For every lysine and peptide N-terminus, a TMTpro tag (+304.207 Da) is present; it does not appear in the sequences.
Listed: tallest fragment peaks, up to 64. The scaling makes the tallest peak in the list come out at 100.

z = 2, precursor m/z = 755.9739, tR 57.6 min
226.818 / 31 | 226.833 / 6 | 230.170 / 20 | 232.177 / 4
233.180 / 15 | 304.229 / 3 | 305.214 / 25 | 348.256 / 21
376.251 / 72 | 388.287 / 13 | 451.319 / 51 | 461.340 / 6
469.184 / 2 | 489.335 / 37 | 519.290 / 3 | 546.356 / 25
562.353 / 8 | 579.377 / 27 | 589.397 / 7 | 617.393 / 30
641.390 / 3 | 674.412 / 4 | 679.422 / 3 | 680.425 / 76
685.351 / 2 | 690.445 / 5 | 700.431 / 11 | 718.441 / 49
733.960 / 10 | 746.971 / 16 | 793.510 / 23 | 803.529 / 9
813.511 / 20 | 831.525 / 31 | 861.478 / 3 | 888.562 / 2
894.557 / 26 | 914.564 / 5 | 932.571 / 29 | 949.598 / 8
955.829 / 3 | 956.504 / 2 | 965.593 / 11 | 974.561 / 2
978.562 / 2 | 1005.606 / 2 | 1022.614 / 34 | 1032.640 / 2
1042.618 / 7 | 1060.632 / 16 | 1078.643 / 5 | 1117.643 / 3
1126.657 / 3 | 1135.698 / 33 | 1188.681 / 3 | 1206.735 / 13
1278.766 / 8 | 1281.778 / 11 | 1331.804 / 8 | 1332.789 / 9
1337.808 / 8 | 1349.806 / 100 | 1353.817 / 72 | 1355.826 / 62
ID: ALGATITQK (confidence 0.99)
Modified residues: only the fixed ones; Chemical formula: C55[13C]14H121N13[15N]4O19; Theoretical neutral mass: 1509.9376 Da; Matched intensity: 61%; Bond coverage: 8 of 8; Protein match: UDP-N-acetylglucosamine 1-carboxyvinyltransferase (murA, Q6MRK7); Residues: 129-137; Neutral mass: 1509.933 Da; Stretches of unproven order: none
What each peak is:
tag ion: 305.21
a1: 348.26
b1: 376.25
y1: 451.32
a2: 461.34
b2: 489.34
b3: 546.36
y2-17: 562.35
y2: 579.38
a4: 589.40
b4: 617.39
y3: 680.43
a5: 690.45
b5-18: 700.43
b5: 718.44
p-18^2+: 746.97
y4: 793.51
a6: 803.53
b6-18: 813.51
b6: 831.53
y5: 894.56
b7-18: 914.56
b7: 932.57
y6: 965.59
y7: 1022.61
a8: 1032.64
b8-18: 1042.62
b8: 1060.63
y8: 1135.70

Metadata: The sample material stems from Bdellovibrio bacteriovorus HD100. Sample details: strain: HD100 and K-12 MG1655; material: cell pellet; genotype: wild type; medium: Ca/HEPES buffer. Proteins were subjected to digestion with trypsin. For these measurements the instrument was Orbitrap Fusion Lumos.